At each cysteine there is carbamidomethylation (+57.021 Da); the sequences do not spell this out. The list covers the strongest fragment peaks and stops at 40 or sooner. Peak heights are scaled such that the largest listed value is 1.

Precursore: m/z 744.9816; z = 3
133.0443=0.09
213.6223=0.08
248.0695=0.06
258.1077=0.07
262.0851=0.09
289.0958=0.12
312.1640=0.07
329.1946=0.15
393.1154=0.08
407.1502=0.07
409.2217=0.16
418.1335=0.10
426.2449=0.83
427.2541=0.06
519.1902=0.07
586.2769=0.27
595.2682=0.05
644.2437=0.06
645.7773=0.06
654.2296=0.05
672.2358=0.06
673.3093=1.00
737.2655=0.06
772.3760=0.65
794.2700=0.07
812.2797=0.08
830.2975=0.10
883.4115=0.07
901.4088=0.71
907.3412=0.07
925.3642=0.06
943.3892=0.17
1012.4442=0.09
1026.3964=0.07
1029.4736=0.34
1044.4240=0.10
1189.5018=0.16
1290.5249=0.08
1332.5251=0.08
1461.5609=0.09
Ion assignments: 329.1946 y3 +PGR, 426.2449 y4 +P, 586.2769 y5 +C, 673.3093 y6 +S, 772.3760 y7 +V, 901.4088 y8 +E, 1029.4736 y9 +Q, 1189.5018 y10 +C, 595.2682 y10^2, 645.7773 y11^2 +T, 672.2358 b6, 830.2975 b8 +TG, 943.3892 b9 +L, 1044.4240 b10 +T, 1332.5251 b12 +CQ, 1461.5609 b13 +E, 312.1640 y3-NH3, 409.2217 y4-NH3, 883.4115 y8-H2O, 1012.4442 y9-NH3, 393.1154 b3-H2O, 654.2296 b6-H2O, 812.2797 b8-H2O, 925.3642 b9-H2O, 248.0695 internal SC, 258.1077 internal QE, 262.0851 internal TC, 289.0958 internal CQ, 519.1902 internal TCQE, 133.0443 imm(C(cam))
Leading candidate: YSCSSSTGLTCQEVSCPPGR
ID confidence: secure
Mods: only the fixed ones
Calculated monoisotopic mass: 2231.9246 Da
Error: -0.7 ppm
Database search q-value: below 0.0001
Measured neutral mass: 2231.923 Da

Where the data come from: The material is from Sus scrofa domesticus. Sperm pellets extracted in urea/thiourea/CHAPS buffer, cleaned by 1D SDS-PAGE, in-gel trypsin digestion; nanoLC C18 180 min gradient on TripleTOF 5600, data-dependent acquisition for the spectral library and SWATH for quantification. The sample: material: spermatozoa. The proteins had been digested by trypsin. MS instrument: TripleTOF 5600.